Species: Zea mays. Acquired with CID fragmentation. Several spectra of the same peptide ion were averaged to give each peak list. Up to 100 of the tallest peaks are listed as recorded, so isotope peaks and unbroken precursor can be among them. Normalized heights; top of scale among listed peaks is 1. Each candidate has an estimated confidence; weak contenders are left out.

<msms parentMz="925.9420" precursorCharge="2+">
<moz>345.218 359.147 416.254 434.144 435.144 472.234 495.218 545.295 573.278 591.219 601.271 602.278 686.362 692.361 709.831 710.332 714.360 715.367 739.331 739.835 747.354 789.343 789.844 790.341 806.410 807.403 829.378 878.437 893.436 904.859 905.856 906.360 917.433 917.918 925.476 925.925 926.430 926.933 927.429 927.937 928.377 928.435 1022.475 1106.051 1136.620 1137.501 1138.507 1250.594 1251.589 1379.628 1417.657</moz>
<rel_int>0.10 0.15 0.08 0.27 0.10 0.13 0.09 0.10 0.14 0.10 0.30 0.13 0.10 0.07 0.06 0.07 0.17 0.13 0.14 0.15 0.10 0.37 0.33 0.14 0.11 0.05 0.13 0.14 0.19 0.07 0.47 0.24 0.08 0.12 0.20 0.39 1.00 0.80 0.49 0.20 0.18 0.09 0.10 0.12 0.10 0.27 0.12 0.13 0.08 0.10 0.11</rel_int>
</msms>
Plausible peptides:
#1 DGSVLELDESNFEAAVR (confidence 99%)
PTMs: none | Elemental formula: C78H123N21O31 | Monoisotopic mass: 1849.8694 Da | Bonds covered: 11 of 16
Identified fragments: 345.218 (y3), 359.147 (b4), 416.254 (y4), 472.234 (b5), 545.295 (y5), 573.278 (a6), 601.271 (b6), 602.278 (b6 iso1), 686.362 (a7), 692.361 (y6), 714.360 (b7), 715.367 (b7 iso1), 806.410 (y7), 807.403 (y7 iso1), 829.378 (b8), 893.436 (y8), 917.433 (p-NH3++), 925.925 (p++), 1022.475 (y9), 1137.501 (y10), 1138.507 (y10 iso1), 1250.594 (y11), 1251.589 (y11 iso1), 1379.628 (y12)